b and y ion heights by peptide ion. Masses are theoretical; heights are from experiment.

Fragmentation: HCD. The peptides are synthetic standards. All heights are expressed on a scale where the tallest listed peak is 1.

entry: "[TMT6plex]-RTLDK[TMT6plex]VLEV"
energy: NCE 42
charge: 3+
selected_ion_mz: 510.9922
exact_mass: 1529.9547
msms:
- [118.086, 0.151, "y1"]
- [193.639, 0.101, "b1++"]
- [244.163, 0.061, "b2++"]
- [247.129, 0.051, "y2"]
- [300.705, 0.051, "b3++"]
- [358.219, 1.000, "b4++"]
- [386.271, 0.071, "b1"]
- [522.829, 0.081, "y7++"]
- [536.848, 0.283, "b5++"]
- [586.382, 0.354, "b6++"]
- [642.924, 0.151, "b7++"]
- [707.445, 0.051, "b8++"]
- [715.430, 0.364, "b4"]
- [816.539, 0.091, "y5"]

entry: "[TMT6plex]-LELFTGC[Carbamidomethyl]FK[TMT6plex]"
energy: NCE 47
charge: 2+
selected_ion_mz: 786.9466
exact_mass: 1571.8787
msms:
- [343.254, 0.470, "b1"]
- [376.276, 0.220, "y1"]
- [472.297, 1.000, "b2"]
- [523.344, 0.120, "y2"]
- [585.381, 0.320, "b3"]
- [683.375, 0.050, "y3"]
- [732.449, 0.120, "b4"]
- [740.396, 0.080, "y4"]
- [833.497, 0.040, "b5"]
- [841.444, 0.070, "y5"]
- [890.518, 0.030, "b6"]
- [988.512, 0.030, "y6"]

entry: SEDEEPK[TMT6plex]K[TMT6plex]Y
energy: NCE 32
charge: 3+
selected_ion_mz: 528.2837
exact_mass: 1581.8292
msms:
- [182.081, 0.030, "y1"]
- [217.082, 0.200, "b2"]
- [332.109, 0.080, "b3"]
- [448.802, 0.040, "y3++"]
- [461.151, 0.030, "b4"]
- [497.328, 0.920, "y4++"]
- [539.339, 0.050, "y2"]
- [561.850, 0.260, "y5++"]
- [590.194, 0.010, "b5"]
- [626.371, 0.270, "y6++"]
- [683.885, 1.000, "y7++"]
- [748.406, 0.030, "y8++"]

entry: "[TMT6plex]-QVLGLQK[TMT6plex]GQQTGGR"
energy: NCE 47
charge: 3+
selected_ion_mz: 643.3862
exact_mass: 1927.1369
msms:
- [175.119, 0.270, "y1"]
- [232.140, 0.050, "y2"]
- [289.162, 0.090, "y3"]
- [358.229, 1.000, "b1"]
- [390.210, 0.120, "y4"]
- [457.297, 0.500, "b2"]
- [518.268, 0.050, "y5"]
- [570.381, 0.220, "b3"]
- [613.405, 0.040, "b7++"]
- [627.403, 0.370, "b4"]
- [641.916, 0.060, "b8++"]
- [679.889, 0.040, "y11++"]
- [703.348, 0.160, "y7"]
- [740.487, 0.110, "b5"]
- [868.545, 0.080, "b6"]
- [1060.606, 0.040, "y8"]

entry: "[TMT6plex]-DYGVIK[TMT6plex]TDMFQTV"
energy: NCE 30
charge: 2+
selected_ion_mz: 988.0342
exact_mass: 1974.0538
msms:
- [118.086, 0.010, "y1"]
- [219.134, 0.020, "y2"]
- [345.197, 0.240, "b1"]
- [347.193, 0.020, "y3"]
- [508.260, 0.090, "b2"]
- [565.282, 0.050, "b3"]
- [567.850, 0.110, "b6++"]
- [618.374, 0.060, "b7++"]
- [664.350, 0.120, "b4"]
- [675.887, 1.000, "b8++"]
- [741.407, 0.260, "b9++"]
- [777.434, 0.090, "b5"]
- [814.942, 0.360, "b10++"]
- [878.971, 0.740, "b11++"]
- [929.495, 0.370, "b12++"]
- [1134.692, 0.030, "b6"]
- [1198.634, 0.060, "y8"]
- [1235.740, 0.010, "b7"]
- [1311.718, 0.050, "y9"]
- [1350.767, 0.030, "b8"]
- [1467.808, 0.030, "y11"]
- [1481.807, 0.010, "b9"]
- [1628.876, 0.010, "b10"]
- [1630.871, 0.030, "y12"]

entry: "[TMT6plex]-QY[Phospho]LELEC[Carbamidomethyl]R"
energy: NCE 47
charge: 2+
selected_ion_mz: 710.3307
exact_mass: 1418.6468
msms:
- [175.119, 0.790, "y1"]
- [335.150, 1.000, "y2"]
- [358.229, 0.820, "b1"]
- [464.192, 0.110, "y3"]
- [577.276, 0.290, "y4"]
- [601.258, 0.610, "b2"]
- [706.319, 0.070, "y5"]
- [714.343, 0.340, "b3"]
- [819.403, 0.070, "y6"]
- [843.385, 0.410, "b4"]

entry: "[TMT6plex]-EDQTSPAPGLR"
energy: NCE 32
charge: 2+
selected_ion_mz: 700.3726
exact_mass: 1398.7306
msms:
- [288.203, 0.020, "y2"]
- [345.224, 0.020, "y3"]
- [359.213, 0.300, "b1"]
- [442.277, 0.330, "y4"]
- [474.240, 1.000, "b2"]
- [513.314, 0.040, "y5"]
- [602.298, 0.200, "b3"]
- [610.367, 0.310, "y6"]
- [697.399, 0.210, "y7"]
- [703.346, 0.230, "b4"]
- [790.378, 0.480, "b5"]
- [798.447, 0.170, "y8"]
- [887.431, 0.040, "b6"]
- [926.505, 0.740, "y9"]
- [958.468, 0.870, "b7"]
- [1041.532, 0.300, "y10"]
- [1112.542, 0.140, "b9"]
- [1225.626, 0.260, "b10"]

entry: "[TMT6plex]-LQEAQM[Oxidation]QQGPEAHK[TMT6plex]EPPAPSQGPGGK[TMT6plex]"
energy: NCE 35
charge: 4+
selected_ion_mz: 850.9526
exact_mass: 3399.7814
msms:
- [294.189, 0.380, "y4++"]
- [322.700, 0.070, "y5++"]
- [343.254, 0.160, "b1"]
- [376.276, 0.160, "y1"]
- [386.729, 0.030, "y6++"]
- [430.245, 0.030, "y7++"]
- [433.297, 0.250, "y2"]
- [471.313, 0.190, "b2"]
- [478.772, 0.190, "y8++"]
- [490.319, 0.470, "y3"]
- [514.290, 0.030, "y9++"]
- [562.817, 0.030, "y10++"]
- [587.371, 0.850, "y4"]
- [600.355, 0.380, "b3"]
- [611.343, 0.370, "y11++"]
- [615.684, 0.010, "y14+++"]
- [644.393, 1.000, "y5"]
- [671.393, 0.390, "b4"]
- [684.363, 0.030, "b14+++"]
- [714.728, 0.010, "y17+++"]
- [727.377, 0.100, "b15+++"]
- [733.736, 0.020, "y18+++"]
- [759.728, 0.060, "b16+++"]
- [772.451, 0.160, "y6"]
- [799.451, 0.600, "b5"]
- [815.758, 0.070, "b18+++"]
- [847.412, 0.050, "b13++"]
- [854.493, 0.080, "y13++"]
- [859.484, 0.230, "y7"]
- [877.120, 0.020, "b20+++"]
- [919.806, 0.010, "b21+++"]
- [923.023, 0.060, "y14++"]
- [946.487, 0.150, "b6"]
- [956.536, 0.580, "y8"]
- [958.541, 0.100, "y15++"]
- [1023.063, 0.010, "y16++"]
- [1026.041, 0.040, "b14++"]
- [1027.573, 0.160, "y9"]
- [1071.589, 0.060, "y17++"]
- [1074.545, 0.090, "b7"]
- [1090.562, 0.160, "b15++"]
- [1100.100, 0.090, "y18++"]
- [1124.626, 0.120, "y10"]
- [1139.089, 0.010, "b16++"]
- [1187.615, 0.030, "b17++"]
- [1202.604, 0.080, "b8"]
- [1221.679, 0.320, "y11"]
- [1223.133, 0.040, "b18++"]
- [1259.625, 0.070, "b9"]
- [1350.721, 0.020, "y12"]
- [1485.720, 0.020, "b11"]
- [1556.758, 0.020, "b12"]

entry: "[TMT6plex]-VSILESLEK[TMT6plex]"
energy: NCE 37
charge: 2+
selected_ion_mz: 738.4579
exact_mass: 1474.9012
msms:
- [329.239, 1.000, "b1"]
- [376.276, 0.886, "y1"]
- [416.271, 0.937, "b2"]
- [505.318, 0.494, "y2"]
- [529.355, 0.734, "b3"]
- [618.402, 0.266, "y3"]
- [642.439, 0.583, "b4"]
- [705.434, 0.772, "y4"]
- [771.481, 0.633, "b5"]
- [834.477, 0.544, "y5"]
- [858.513, 0.418, "b6"]
- [947.561, 0.595, "y6"]
- [971.597, 0.152, "b7"]
- [1060.645, 0.190, "y7"]
- [1100.640, 0.291, "b8"]
- [1147.677, 0.709, "y8"]

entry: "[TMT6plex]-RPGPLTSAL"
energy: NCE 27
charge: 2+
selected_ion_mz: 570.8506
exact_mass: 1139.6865
msms:
- [132.102, 0.060, "y1"]
- [203.139, 0.110, "y2"]
- [290.171, 0.050, "y3"]
- [319.203, 0.020, "b4++"]
- [375.745, 0.050, "b5++"]
- [386.271, 0.250, "b1"]
- [391.219, 0.030, "y4"]
- [426.269, 0.130, "b6++"]
- [469.785, 0.360, "b7++"]
- [505.303, 1.000, "b8++"]
- [540.346, 0.030, "b3"]
- [601.356, 0.040, "y6"]
- [750.482, 0.030, "b5"]
- [755.430, 0.170, "y8"]
- [851.530, 0.060, "b6"]
- [938.562, 0.040, "b7"]
- [1009.599, 0.030, "b8"]

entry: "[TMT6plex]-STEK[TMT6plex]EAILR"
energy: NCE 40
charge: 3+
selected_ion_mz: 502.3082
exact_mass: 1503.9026
msms:
- [175.119, 0.940, "y1"]
- [288.203, 0.070, "y2"]
- [317.202, 0.080, "b1"]
- [401.287, 0.040, "y3"]
- [418.250, 0.060, "b2"]
- [452.779, 0.170, "b4++"]
- [472.324, 0.200, "y4"]
- [479.816, 0.090, "y6++"]
- [517.300, 0.640, "b5++"]
- [544.337, 0.040, "y7++"]
- [547.292, 0.090, "b3"]
- [552.819, 1.000, "b6++"]
- [594.861, 0.110, "y8++"]
- [601.367, 0.060, "y5"]
- [609.361, 0.410, "b7++"]
- [665.903, 0.240, "b8++"]
- [1033.593, 0.020, "b5"]
- [1104.630, 0.010, "b6"]